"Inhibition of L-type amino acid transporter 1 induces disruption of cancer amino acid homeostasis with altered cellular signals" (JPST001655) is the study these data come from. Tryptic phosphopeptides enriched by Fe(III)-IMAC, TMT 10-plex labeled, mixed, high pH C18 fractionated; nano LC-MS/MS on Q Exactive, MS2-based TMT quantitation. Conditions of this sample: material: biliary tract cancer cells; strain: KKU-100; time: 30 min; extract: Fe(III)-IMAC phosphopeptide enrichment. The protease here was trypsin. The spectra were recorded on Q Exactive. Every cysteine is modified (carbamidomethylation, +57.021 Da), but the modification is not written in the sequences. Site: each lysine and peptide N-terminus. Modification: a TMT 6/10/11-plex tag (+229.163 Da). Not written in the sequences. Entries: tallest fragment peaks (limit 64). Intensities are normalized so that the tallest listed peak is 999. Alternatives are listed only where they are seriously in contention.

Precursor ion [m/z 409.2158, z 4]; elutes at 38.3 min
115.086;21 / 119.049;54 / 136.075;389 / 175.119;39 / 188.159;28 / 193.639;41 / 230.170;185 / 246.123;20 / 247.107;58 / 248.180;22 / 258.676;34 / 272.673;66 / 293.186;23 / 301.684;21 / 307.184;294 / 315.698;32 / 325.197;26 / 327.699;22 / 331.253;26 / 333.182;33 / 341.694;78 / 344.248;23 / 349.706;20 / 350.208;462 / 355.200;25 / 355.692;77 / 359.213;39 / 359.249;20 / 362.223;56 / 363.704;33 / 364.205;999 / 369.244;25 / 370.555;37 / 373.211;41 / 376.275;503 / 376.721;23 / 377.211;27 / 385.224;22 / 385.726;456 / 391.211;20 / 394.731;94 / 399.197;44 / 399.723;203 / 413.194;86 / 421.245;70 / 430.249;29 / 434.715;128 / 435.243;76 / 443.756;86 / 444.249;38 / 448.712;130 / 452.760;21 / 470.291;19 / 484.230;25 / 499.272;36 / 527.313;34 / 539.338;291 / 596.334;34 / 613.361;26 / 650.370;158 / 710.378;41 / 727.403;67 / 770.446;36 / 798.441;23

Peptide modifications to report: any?
Yes, the peptide has phosphorylation on S4.

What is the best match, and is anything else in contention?
RTGS[+79.9663]NAAQYK (confident)

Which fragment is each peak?
136.075 (imm(Y)), 193.639 (b1 2+), 230.170 (tag ion), 272.673 (b3 2+), 307.184 (b4-H3PO4 2+), 359.249 (y1-NH3), 364.205 (b5-H3PO4 2+), 376.275 (y1), 399.723 (b6-H3PO4 2+), 413.194 (b5 2+), 435.243 (b7-H3PO4 2+), 448.712 (b6 2+), 470.291 (b2-NH3), 484.230 (b7 2+), 499.272 (b8-H3PO4 2+), 527.313 (b3-NH3), 539.338 (y2), 613.361 (b4-H3PO4), 650.370 (y3-NH3), 727.403 (b5-H3PO4), 798.441 (b6-H3PO4)

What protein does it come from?
Actin filament-associated protein 1 (AFAP1, Q8N556), residues 545 to 554.